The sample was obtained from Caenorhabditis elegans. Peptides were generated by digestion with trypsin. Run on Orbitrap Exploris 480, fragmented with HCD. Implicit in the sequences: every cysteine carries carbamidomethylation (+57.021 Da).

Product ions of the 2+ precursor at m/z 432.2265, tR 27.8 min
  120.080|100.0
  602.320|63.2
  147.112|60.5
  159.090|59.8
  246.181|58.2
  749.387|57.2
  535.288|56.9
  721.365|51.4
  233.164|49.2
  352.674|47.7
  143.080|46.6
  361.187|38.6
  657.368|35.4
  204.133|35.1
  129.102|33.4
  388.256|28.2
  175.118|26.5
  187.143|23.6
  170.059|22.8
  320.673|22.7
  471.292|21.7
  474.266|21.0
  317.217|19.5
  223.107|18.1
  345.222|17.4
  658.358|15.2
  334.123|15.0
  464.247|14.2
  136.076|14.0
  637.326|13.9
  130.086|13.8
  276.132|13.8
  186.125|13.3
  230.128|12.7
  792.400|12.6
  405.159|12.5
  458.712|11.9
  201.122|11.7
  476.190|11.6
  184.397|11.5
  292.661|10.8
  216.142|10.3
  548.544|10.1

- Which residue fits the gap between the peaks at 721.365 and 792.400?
  The spacing comes out at 71.035. That corresponds to alanine (A), residue mass 71.037.

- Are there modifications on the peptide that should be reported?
  Yes, it is modified: oxidation on M4.

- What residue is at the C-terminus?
  K, that is, lysine.

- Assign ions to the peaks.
  y1 at 147.112; y2 at 204.133; y3 at 317.217; y4 at 388.256; y5 at 535.288; y6 at 721.365; y6++ at 361.187; y7 at 792.400; b2 at 143.080; b4 at 476.190; y1-H2O at 129.102; y1-NH3 at 130.086; y2-H2O at 186.125; y5-CH4SO at 471.292; y6-CH4SO at 657.368; y6-NH3++ at 352.674; int. AWM(+15.99) at 405.159; imm W at 159.090

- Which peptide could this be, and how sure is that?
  {"AAWM(+15.99)ALGK": "99%"}

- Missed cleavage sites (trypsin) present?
  No.

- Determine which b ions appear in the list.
  b2 and b4.